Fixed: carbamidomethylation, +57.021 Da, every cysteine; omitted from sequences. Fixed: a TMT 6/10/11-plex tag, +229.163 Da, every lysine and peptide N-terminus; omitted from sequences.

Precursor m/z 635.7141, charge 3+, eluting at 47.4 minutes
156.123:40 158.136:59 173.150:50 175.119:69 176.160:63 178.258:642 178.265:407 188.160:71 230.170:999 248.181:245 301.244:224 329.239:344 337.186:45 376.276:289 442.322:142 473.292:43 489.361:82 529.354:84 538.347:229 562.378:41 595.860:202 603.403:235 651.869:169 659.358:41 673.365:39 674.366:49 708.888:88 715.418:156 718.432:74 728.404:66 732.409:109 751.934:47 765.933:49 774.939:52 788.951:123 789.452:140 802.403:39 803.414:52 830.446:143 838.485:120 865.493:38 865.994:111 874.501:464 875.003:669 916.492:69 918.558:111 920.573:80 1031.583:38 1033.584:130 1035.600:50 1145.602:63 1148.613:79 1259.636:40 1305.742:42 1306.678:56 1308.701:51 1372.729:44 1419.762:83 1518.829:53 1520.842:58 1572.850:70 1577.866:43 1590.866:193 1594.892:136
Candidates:
1. VLSADDKN(deam)NIK [99%]
Chemical formula: C75[13C]12H148N17[15N]3O26
Calculated mass: 1904.1187 Da
Mass error: +0.9 ppm
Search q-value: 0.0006
Neutral mass: 1904.120 Da
Peak assignments: 230.170 whole tag; 301.244 a1; 329.239 b1; 376.276 y1; 442.322 b2; 489.361 y2; 529.354 b3; 538.347 y5(2+); 595.860 y6(2+); 603.403 y3; 651.869 b8(2+); 659.358 internal ADDK; 708.888 b9(2+); 715.418 b5; 718.432 y4; 732.409 y9(2+); 788.951 y10(2+); 789.452 y10(2+)+i; 830.446 b6; 1305.742 y7

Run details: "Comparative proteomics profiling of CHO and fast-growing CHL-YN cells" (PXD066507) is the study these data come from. Sample: Cricetulus griseus. Sample details: tmt channels: CHO-K1-IgG cells, CHL-YN-IgG cells, lung tissue (triplicates); fraction: 23. Enzymatic digestion was performed using trypsin. Acquired on Orbitrap Fusion Lumos with HCD.